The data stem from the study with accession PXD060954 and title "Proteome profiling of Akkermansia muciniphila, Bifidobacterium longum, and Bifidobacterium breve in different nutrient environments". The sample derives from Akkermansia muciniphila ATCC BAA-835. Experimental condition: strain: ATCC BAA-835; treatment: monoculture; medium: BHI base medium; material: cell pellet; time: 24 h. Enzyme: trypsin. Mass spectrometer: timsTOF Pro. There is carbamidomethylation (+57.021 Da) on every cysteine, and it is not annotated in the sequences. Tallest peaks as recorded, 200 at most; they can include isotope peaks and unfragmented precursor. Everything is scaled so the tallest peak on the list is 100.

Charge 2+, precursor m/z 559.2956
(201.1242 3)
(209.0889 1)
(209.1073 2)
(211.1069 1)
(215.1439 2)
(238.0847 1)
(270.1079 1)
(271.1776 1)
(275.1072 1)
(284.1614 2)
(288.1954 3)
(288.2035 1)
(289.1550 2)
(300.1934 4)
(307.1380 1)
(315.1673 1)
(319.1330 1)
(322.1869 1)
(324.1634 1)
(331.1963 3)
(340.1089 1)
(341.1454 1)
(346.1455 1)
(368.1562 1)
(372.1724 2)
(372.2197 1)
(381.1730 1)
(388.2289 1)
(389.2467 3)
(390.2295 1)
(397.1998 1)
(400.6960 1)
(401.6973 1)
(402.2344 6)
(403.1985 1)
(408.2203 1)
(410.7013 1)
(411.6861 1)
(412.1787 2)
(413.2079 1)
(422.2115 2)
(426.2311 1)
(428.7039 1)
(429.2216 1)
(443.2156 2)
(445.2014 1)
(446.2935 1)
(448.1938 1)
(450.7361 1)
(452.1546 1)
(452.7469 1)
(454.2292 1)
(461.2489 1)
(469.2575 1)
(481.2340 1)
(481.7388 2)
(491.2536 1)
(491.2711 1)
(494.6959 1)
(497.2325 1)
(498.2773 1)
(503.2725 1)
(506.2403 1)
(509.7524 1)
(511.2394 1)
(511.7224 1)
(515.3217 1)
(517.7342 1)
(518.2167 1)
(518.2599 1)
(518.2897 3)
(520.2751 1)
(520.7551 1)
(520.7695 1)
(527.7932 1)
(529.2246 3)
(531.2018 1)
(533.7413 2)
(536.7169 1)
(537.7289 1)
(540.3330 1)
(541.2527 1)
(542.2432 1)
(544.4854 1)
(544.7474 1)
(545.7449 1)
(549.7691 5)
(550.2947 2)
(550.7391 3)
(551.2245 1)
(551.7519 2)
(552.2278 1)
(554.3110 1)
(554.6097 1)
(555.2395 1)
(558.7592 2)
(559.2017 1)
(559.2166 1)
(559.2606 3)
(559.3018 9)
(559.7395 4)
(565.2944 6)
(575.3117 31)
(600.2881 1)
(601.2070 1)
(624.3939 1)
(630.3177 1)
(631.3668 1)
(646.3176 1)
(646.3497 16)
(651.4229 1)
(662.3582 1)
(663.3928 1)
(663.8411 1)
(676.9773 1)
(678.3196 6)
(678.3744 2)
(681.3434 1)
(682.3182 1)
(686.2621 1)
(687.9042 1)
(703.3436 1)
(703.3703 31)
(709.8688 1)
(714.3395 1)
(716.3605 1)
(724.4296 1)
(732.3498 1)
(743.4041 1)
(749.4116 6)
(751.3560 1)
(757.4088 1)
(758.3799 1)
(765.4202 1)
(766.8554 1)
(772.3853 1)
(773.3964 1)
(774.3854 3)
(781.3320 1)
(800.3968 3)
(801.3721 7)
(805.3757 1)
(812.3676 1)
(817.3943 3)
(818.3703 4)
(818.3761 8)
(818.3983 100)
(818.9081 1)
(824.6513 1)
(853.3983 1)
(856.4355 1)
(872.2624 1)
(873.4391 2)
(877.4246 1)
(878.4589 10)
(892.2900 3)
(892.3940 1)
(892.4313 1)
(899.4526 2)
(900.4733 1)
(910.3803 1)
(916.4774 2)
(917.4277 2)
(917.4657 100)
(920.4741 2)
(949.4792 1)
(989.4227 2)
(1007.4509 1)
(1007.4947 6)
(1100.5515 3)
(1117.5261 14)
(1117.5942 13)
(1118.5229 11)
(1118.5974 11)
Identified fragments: b2 (201.1242), y2-NH3 (271.1776), y2 (288.2035), b3 (300.1934), y6-NH3(2+) (315.1673), y3-NH3 (372.2197), y3 (389.2467), b4-H2O (397.1998), y8-H2O(2+) (400.6960), b5-H2O (454.2292), y4 (518.2897), p-H2O(2+) (550.2947), y5 (575.3117), b7 (600.2881), y6 (646.3497), y7 (703.3703), y8-H2O (800.3968), y8-NH3 (801.3721), b9-H2O (812.3676), y8 (818.3983), y9-H2O (899.4526), y9 (917.4657)
Interpretation: SIVN[Deamidated]GAGETLR (0.99)
Monoisotopic mass: 1116.5775 Da
Share of listed intensity explained: 52%
Residues the ladder does not order: S1-I2, L10-R11